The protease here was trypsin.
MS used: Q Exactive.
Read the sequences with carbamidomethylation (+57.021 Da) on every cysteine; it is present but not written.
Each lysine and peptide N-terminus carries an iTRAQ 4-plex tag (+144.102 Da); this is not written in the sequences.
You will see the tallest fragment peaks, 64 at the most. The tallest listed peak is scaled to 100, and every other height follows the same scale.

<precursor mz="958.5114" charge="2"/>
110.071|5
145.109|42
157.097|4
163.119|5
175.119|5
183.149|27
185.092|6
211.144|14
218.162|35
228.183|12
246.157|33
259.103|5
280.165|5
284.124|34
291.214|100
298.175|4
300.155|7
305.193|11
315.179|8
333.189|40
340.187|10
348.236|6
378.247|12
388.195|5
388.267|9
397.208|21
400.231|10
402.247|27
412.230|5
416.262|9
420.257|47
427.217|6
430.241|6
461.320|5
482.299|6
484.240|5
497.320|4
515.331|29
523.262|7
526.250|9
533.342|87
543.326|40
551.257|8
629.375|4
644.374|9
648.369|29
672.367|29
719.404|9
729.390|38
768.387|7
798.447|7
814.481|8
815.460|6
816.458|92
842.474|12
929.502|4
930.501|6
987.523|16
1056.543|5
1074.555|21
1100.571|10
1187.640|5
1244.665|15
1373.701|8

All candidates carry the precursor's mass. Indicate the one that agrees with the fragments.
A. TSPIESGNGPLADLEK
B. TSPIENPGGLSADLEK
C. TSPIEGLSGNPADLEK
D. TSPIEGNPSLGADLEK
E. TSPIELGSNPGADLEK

C.

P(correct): 0.99
Annotated peaks:
  291.214 y(1)
  420.257 y(2)
  533.342 y(3)
  648.369 y(4)
  719.404 y(5)
  816.458 y(6)
  930.501 y(7)
  987.523 y(8)
  1074.555 y(9)
  1187.640 y(10)
  1244.665 y(11)
  1373.701 y(12)
  246.157 b(1)
  333.189 b(2)
  430.241 b(3)
  543.326 b(4)
  672.367 b(5)
  729.390 b(6)
  842.474 b(7)
  929.502 b(8)
  1100.571 b(10)
  515.331 y(3)-H2O
  798.447 y(6)-H2O
  1056.543 y(9)-H2O
  315.179 b(2)-H2O
  412.230 b(3)-H2O
  218.162 a(1)
  305.193 a(2)
  402.247 a(3)
  644.374 a(5)
  814.481 a(7)
  157.097 internal-SP-CO
  183.149 internal-PI-CO
  185.092 internal-SP
  211.144 internal-PI
  259.103 internal-SGN
  280.165 internal-SPI-H2O
  284.124 internal-PAD
  298.175 internal-SPI
  300.155 internal-IEG
  340.187 internal-PIE
  397.208 internal-PIEG
  427.217 internal-SPIE
  526.250 internal-PADLE
  145.109 intact tag